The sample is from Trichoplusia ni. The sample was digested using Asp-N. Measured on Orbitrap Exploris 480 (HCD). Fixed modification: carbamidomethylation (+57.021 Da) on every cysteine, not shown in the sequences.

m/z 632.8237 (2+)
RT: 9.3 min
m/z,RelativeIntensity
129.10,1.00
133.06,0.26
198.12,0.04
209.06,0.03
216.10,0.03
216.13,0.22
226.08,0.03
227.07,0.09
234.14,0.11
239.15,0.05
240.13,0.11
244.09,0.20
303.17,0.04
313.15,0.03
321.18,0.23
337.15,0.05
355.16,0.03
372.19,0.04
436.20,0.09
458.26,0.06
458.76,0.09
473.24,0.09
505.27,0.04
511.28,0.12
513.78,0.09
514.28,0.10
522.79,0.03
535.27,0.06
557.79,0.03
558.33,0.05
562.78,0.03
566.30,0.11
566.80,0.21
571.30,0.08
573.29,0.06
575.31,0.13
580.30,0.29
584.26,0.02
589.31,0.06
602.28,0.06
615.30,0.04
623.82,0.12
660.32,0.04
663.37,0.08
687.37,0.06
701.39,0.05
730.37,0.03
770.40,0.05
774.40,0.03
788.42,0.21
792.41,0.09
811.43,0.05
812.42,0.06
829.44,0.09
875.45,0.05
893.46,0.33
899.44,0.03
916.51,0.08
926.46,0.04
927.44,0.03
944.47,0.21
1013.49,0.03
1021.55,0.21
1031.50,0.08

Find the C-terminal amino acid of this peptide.
Serine, S.

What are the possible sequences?
  DQKTEKVDSKS, secure

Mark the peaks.
  893.46 y8
  580.30 b10^2
  321.18 y3
  216.13 y2-H2O
  1021.55 y9
  944.47 b8
  566.80 y10-NH3^2
  244.09 b2
  575.31 y10^2
  511.28 y9^2
  623.82 prec-H2O^2
  234.14 y2
  566.30 y10-H2O^2
  829.44 b7
  436.20 y4
  792.41 y7
  227.07 b2-NH3
  473.24 b4
  1031.50 b9
  663.37 y6
  571.30 b10-H2O^2
  602.28 b5
  812.42 b7-NH3
  535.27 y5
  458.26 internal TEKV
  811.43 b7-H2O
  875.45 y8-H2O
  303.17 y3-H2O
  372.19 b3
  926.46 b8-H2O
  730.37 b6
  927.44 b8-NH3
  226.08 b2-H2O
  355.16 b3-NH3
  1013.49 b9-H2O
  216.10 a2
  774.40 y7-H2O
  584.26 b5-H2O

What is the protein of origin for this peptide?
Uncharacterized protein LOC113496134 (LOC113496134, A0A7E5VRY9), residues 872 to 882.

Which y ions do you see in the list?
y2, y3, y4, y5, y6, y7, y8, y9 and y10.

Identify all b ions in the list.
b2, b3, b4, b5, b6, b7, b8, b9 and b10.

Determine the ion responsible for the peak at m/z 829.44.
The m/z 829.44 peak is b7, meaning the first 7 residues (DQKTEKV), charge 1+.